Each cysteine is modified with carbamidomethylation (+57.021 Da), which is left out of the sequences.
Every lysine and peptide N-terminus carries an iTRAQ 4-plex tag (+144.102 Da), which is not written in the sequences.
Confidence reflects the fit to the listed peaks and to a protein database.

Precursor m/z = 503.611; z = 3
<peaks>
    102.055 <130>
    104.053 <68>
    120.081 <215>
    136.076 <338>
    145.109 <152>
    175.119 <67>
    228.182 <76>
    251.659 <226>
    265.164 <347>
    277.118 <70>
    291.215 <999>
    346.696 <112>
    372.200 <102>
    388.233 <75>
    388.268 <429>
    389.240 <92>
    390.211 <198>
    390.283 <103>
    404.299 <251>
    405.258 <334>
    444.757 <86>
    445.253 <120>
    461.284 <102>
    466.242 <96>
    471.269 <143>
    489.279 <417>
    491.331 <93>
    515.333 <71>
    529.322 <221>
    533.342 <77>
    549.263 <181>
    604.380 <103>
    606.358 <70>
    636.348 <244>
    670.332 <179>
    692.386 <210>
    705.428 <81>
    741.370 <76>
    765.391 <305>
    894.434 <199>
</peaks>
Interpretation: GSTVFEELPNK
Posterior probability: 99%
Molecular formula: C62[13C]6H109N15[15N]2O21 | Calculated monoisotopic mass: 1507.8126 Da | Share of listed intensity explained: 52% | Bonds covered: 8 of 10 | Species: Mus musculus
Annotation:
- immonium E, 102.055
- immonium F, 120.081
- cleaved tag, 145.109
- y3^2, 251.659
- internal FE, 277.118
- y1, 291.215
- b3-18, 372.200
- y2-17, 388.233
- b3, 390.211
- y2, 405.258
- a4, 461.284
- b4-18, 471.269
- b4, 489.279
- b5, 636.348
- b6, 765.391
- b7, 894.434

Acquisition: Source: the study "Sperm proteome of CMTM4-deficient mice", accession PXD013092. Organism of origin: Mus musculus. The sample: material: sperm; itraq mix: Cmtm4 knockout and wild type. Protein digestion was performed with trypsin. For these measurements the instrument was Q Exactive.